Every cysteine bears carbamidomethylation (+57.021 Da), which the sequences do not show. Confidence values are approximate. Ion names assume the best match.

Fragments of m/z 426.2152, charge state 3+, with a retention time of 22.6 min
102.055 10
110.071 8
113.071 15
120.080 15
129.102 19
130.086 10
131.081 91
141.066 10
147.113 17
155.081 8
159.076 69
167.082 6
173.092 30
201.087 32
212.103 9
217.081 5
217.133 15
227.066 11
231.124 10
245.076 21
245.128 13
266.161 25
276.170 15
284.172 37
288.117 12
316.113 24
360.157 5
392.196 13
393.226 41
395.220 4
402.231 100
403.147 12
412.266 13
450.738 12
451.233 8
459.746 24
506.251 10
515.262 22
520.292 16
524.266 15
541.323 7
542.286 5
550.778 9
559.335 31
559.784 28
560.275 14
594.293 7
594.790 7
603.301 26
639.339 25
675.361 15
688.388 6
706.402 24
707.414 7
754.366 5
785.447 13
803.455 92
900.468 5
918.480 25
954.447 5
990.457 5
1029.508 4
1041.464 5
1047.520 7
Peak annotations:
- 102.055: E immonium
- 110.071: H immonium
- 120.080: F immonium
- 129.102: y1-H2O
- 130.086: y1-NH3
- 131.081: a2
- 141.066: b2-H2O
- 147.113: y1
- 159.076: b2
- 173.092: int. AE-CO
- 201.087: int. AE
- 212.103: b3-H2O
- 217.081: int. ED-CO
- 217.133: int. PF-CO
- 227.066: int. ED-H2O
- 245.076: int. ED
- 245.128: int. PF
- 266.161: y2-H2O
- 276.170: int. FK
- 284.172: y2
- 288.117: int. SAE
- 316.113: int. AED
- 360.157: int. DPF
- 392.196: int. PFF
- 402.231: y6^2+
- 403.147: int. SAED
- 412.266: y3
- 450.738: y7-H2O^2+
- 451.233: y7-NH3^2+
- 459.746: y7^2+
- 515.262: y8-H2O^2+
- 520.292: int. PFFK
- 524.266: y8^2+
- 541.323: y4-H2O
- 550.778: y9-H2O^2+
- 559.335: y4
- 559.784: y9^2+
- 594.293: y10-H2O^2+
- 594.790: y10-NH3^2+
- 603.301: y10^2+
- 706.402: y5
- 707.414: y5 13C
- 803.455: y6
- 900.468: y7-H2O
- 918.480: y7
- 1029.508: y8-H2O
- 1047.520: y8
Peptide matches:
  ASAEDPFFKHK 99%
Mods: none
Calculated mass: 1275.6248 Da
Precursor mass error: -0.8 ppm
Share of listed intensity explained: 84%
Bonds covered: 10 of 10
Neutral mass: 1275.624 Da
Stretches of unproven order: none

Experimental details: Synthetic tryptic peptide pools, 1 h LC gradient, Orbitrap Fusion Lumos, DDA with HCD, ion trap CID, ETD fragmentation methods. Sample conditions: run type: standard; material: synthetic tryptic peptide pool. How were the ions fragmented? By HCD. These are synthetic peptides, not a digest.